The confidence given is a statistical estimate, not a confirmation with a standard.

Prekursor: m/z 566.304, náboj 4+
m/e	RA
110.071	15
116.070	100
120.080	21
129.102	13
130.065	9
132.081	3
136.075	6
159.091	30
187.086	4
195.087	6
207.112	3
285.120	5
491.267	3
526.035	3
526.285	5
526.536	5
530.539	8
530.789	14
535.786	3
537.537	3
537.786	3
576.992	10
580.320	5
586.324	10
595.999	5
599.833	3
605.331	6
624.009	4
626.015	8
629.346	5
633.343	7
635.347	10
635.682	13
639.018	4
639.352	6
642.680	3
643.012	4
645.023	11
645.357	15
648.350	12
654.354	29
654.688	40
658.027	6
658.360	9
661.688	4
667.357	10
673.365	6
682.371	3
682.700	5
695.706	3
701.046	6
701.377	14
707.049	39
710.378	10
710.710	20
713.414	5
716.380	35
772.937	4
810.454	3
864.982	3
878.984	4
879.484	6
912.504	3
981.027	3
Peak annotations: imm. H at 110.07, y1 at 116.07, imm. F at 120.08, imm. W at 159.09, int(HG) at 195.09, a2 at 207.11, b8^2+ at 535.79, b14^3+ at 586.32, b9^2+ at 599.83, b15^3+ at 635.35, b15^3+ 13C at 635.68, b16^3+ at 654.35, b16^3+ 13C at 654.69, b11^2+ at 713.41, b17^3+ at 716.38, b12-H2O^2+ at 772.94, b13^2+ at 810.45, b14^2+ at 878.98, b14^2+ 13C at 879.48, b16^2+ at 981.03
Possible peptides:
- FSHSRWLRKVKHGHFGWP 0.90
Mods: none
Formula: C108H152N34O21
Explained intensity: 51%
Species: Homo sapiens
Neutral mass: 2261.187 Da
Order not fixed by the main ion series: F1-R8, V10-K11, H12-G13

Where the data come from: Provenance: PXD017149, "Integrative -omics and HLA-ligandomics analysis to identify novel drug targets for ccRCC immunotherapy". Taxon: Homo sapiens. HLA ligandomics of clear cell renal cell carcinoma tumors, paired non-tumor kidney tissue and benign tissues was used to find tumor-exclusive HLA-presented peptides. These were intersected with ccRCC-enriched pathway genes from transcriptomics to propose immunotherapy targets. Experimental condition: material: tumor tissue; clinical group: clear cell renal cell carcinoma; extract: HLA class II peptides (Tü39 and L243 immunoprecipitation). No protease was used to prepare these peptides. Mass spectrometer LTQ Orbitrap, fragmentation HCD.